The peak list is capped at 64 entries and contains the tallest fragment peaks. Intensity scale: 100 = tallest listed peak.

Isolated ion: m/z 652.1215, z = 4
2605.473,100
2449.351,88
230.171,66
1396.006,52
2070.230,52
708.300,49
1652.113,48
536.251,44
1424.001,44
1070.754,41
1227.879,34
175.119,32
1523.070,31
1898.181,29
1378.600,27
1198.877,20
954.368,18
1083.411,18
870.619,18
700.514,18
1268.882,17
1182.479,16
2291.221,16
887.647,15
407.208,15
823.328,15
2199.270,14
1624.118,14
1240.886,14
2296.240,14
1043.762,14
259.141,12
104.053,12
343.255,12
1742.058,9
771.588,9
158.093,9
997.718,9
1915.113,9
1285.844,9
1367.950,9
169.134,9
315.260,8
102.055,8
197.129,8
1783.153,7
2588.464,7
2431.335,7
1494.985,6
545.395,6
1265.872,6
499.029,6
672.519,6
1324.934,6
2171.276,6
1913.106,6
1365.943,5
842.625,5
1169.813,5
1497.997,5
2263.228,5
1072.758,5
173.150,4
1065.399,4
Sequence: [TMT6plex]-IK[TMT6plex]VAK[TMT6plex]PVVEMDGDEMTR, probability 99%
Modified residues: a TMT 6/10/11-plex tag on the N-terminus, a TMT 6/10/11-plex tag on K2 and a TMT 6/10/11-plex tag on K5; Chemical formula: C105[13C]12H200N25[15N]3O33S2; Calculated monoisotopic mass: 2604.4588 Da; Error: -0.7 ppm; Matched intensity: 72%; Taxon: Homo sapiens; Order taken from the database: V3-A4, G12-D13, M15-T16
Annotated peaks: 102.06 -> immonium E, 104.05 -> immonium M, 158.09 -> y1-NH3, 169.13 -> internal-PV-CO, 175.12 -> y1, 197.13 -> internal-PV, 230.17 -> whole tag, 259.14 -> y2-NH3, 315.26 -> a1, 343.26 -> b1, 407.21 -> y3, 536.25 -> y4, 672.52 -> a2, 700.51 -> b2, 708.30 -> y6, 771.59 -> a3, 823.33 -> y7, 842.63 -> a4, 870.62 -> b4, 954.37 -> y8, 1065.40 -> y9-H2O, 1083.41 -> y9, 1182.48 -> y10, 1227.88 -> b5, 1324.93 -> b6, 1378.60 -> y12, 1396.01 -> a7, 1424.00 -> b7, 1523.07 -> b8, 1624.12 -> a9, 1652.11 -> b9, 1783.15 -> b10, 1898.18 -> b11, 2070.23 -> b13, 2171.28 -> a14, 2199.27 -> b14, 2263.23 -> y16, 2605.47 -> parent

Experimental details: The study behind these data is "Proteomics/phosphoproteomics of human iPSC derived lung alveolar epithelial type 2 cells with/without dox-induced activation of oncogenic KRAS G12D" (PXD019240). The sample analysed here came from Homo sapiens. Recorded for this sample: strain: iPSC line with NKX2-1 GFP and SFTPC tdTomato reporters; material: iPSC-derived alveolar epithelial type 2 cells; genotype: doxycycline-inducible KRAS G12D in AAVS1; extract: whole proteome; tmt mix: doxycycline vs vehicle. Proteins were digested with trypsin. The mass spectrometer was Q Exactive HF-X. Charge deconvolution was applied to those fragments whose charge was readable.